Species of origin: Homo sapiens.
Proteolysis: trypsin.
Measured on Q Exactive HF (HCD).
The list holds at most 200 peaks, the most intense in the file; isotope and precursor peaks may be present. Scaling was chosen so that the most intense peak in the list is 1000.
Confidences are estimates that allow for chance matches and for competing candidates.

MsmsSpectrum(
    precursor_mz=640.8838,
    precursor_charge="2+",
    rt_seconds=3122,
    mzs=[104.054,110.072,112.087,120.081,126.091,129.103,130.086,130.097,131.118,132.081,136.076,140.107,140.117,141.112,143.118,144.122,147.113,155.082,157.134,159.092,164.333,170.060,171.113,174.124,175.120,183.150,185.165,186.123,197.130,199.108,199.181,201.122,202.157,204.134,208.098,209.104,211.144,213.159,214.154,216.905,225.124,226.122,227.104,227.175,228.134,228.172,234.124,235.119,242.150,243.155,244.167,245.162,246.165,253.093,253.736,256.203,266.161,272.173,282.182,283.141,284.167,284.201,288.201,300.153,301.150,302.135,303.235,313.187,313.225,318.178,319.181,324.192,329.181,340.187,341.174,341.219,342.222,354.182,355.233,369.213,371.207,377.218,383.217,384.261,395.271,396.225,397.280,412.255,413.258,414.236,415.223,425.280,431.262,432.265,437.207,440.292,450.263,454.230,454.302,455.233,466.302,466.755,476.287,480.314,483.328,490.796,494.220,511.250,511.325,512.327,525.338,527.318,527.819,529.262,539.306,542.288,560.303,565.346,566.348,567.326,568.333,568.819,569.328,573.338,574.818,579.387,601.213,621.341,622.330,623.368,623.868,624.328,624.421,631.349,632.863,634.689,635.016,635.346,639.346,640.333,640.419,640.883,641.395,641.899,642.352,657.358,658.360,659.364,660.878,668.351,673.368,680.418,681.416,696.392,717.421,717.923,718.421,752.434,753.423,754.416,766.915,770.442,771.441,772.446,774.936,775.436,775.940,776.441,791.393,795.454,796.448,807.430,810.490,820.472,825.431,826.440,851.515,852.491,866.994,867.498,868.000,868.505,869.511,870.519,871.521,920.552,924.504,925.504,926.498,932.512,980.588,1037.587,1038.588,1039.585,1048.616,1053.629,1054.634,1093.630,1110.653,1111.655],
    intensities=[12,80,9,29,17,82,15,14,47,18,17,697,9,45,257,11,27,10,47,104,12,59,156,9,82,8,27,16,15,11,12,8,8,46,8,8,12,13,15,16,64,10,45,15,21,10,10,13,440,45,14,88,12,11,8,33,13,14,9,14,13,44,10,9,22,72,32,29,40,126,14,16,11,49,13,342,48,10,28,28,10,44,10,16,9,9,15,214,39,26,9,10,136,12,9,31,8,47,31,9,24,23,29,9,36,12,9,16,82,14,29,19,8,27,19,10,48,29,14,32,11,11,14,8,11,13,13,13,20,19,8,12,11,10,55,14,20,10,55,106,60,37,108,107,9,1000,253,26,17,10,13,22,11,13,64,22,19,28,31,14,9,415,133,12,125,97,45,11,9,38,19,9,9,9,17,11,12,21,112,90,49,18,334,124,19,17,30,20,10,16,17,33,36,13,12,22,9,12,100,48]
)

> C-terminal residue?
That is lysine (K).

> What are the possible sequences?
AVGK(+56.03)VIPELNGK
Estimated confidence: fairly high

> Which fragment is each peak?
147.113 [y1]; 204.134 [y2]; 318.178 [y3]; 431.262 [y4]; 560.303 [y5]; 657.358 [y6]; 329.181 [y6 2+]; 770.442 [y7]; 869.511 [y8]; 1053.629 [y9]; 527.318 [y9 2+]; 1110.653 [y10]; 171.113 [b2]; 228.134 [b3]; 412.255 [b4]; 511.325 [b5]; 129.103 [y1-H2O]; 130.086 [y1-NH3]; 186.123 [y2-H2O]; 301.150 [y3-NH3]; 414.236 [y4-NH3]; 752.434 [y7-H2O]; 852.491 [y8-NH3]; 1093.630 [y10-NH3]; 143.118 [a2]; 384.261 [a4]; 483.328 [a5]; 640.883 [parent 2+]; 183.150 [internal IP-CO]; 185.165 [internal VI-CO]; 199.108 [internal PE-CO]; 211.144 [internal IP]; 213.159 [internal VI]; 214.154 [internal GK(+56.03)-CO]; 227.104 [internal PE]; 242.150 [internal GK(+56.03)]; 340.187 [internal IPE]; 341.219 [internal VGK(+56.03)]; 397.280 [internal K(+56.03)VI]; 454.230 [internal PELN]; 454.302 [internal GK(+56.03)VI]; 511.250 [internal PELNG]; 144.122 [a2 isotope]; 243.155 [internal GK(+56.03) isotope]; 319.181 [y3 isotope]; 342.222 [internal VGK(+56.03) isotope]; 413.258 [b4 isotope]; 432.265 [y4 isotope]; 455.233 [internal PELN isotope]; 512.327 [b5 isotope]; 527.819 [y9 2+ isotope]; 658.360 [y6 isotope]; 659.364 [y6 2nd isotope]; 771.441 [y7 isotope]; 772.446 [y7 2nd isotope]; 870.519 [y8 isotope]; 871.521 [y8 2nd isotope]; 1054.634 [y9 isotope]; 1111.655 [y10 isotope]

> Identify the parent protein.
Glyceraldehyde-3-phosphate dehydrogenase (GAPDH, P04406), residues 216 to 227.

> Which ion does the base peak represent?
That peak, m/z 657.358, is y6: the last 6 residues (PELNGK), charge 1+.

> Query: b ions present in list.
b2, b3, b4 and b5.

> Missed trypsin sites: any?
Zero.